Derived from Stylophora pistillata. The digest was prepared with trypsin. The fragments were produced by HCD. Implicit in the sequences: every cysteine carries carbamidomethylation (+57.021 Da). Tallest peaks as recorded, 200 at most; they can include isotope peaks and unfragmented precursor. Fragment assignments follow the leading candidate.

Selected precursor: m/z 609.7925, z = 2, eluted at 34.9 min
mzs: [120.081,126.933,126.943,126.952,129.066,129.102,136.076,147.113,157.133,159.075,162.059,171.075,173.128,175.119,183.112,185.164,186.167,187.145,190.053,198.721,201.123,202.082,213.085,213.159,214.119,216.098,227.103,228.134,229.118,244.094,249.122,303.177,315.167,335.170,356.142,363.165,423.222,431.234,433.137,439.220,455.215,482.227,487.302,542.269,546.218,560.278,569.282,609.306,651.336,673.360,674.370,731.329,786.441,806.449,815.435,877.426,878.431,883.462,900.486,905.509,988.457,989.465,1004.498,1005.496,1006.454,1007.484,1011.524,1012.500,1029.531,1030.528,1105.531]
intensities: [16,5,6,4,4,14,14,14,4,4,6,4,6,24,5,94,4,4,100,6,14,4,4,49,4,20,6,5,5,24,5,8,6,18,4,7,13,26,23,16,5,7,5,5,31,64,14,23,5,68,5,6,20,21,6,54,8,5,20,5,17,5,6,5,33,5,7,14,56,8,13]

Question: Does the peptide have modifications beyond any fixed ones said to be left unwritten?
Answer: Yes, it is modified: acetylation on the N-terminus and oxidation on M1.

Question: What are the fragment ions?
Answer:
  175.119 y1+
  303.177 y2+
  431.234 y3+
  560.278 y4+
  673.360 y5+
  786.441 y6+
  900.486 y7+
  1029.531 y8+
  190.053 b1+
  433.137 b3+
  546.218 b4+
  542.269 y4-H2O+
  883.462 y7-NH3+
  1011.524 y8-H2O+
  1012.500 y8-NH3+
  482.227 b4-CH4SO+
  162.059 a1+
  216.098 int. EN-CO
  228.134 int. NL
  244.094 int. EN
  1030.528 y8+ isotope

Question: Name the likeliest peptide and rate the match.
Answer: (ac)-M(ox)ENLLEQQR
Certainty: 0.99

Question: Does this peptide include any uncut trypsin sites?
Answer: The peptide contains none.

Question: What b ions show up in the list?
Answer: b1, b3 and b4.

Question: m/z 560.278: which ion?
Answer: The ion y4+ accounts for m/z 560.278: the last 4 residues (EQQR), charge 1+.

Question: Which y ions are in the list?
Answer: y1, y2, y3, y4, y5, y6, y7 and y8.